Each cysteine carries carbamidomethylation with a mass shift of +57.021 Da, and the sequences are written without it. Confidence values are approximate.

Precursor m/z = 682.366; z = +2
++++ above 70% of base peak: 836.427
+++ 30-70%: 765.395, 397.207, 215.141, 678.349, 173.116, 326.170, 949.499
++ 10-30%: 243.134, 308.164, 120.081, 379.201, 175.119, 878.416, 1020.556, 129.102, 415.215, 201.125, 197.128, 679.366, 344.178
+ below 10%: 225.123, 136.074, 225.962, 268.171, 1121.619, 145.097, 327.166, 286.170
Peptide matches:
1) ELTAIASPTGFTR (0.99)
Molecular formula: C60H98N16O20
Explained intensity: 69%
Bonds covered: 7 of 12
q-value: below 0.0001
From protein: Uncharacterized protein (SPD_0547, A0A0H2ZNC3)
Residues: 10-22
Peaks accounted for: 120.081: immonium F, 175.119: y1, 215.141: a2, 225.123: b2-18, 243.134: b2, 326.170: b3-18, 344.178: b3, 397.207: b4-18, 415.215: b4, 678.349: y6, 765.395: y7, 836.427: y8, 949.499: y9, 1020.556: y10

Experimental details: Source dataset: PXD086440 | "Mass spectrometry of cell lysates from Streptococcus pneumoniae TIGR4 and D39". Organisms in this study: Streptococcus pneumoniae TIGR4 and Streptococcus pneumoniae D39. Sample conditions: strain: TIGR4; genotype: wild type; material: cell lysate; extract: size-exclusion fractions 4-5, >10 kDa, SDS-PAGE band. Peptides were produced with trypsin as the protease. Spectrometer: Q Exactive HF.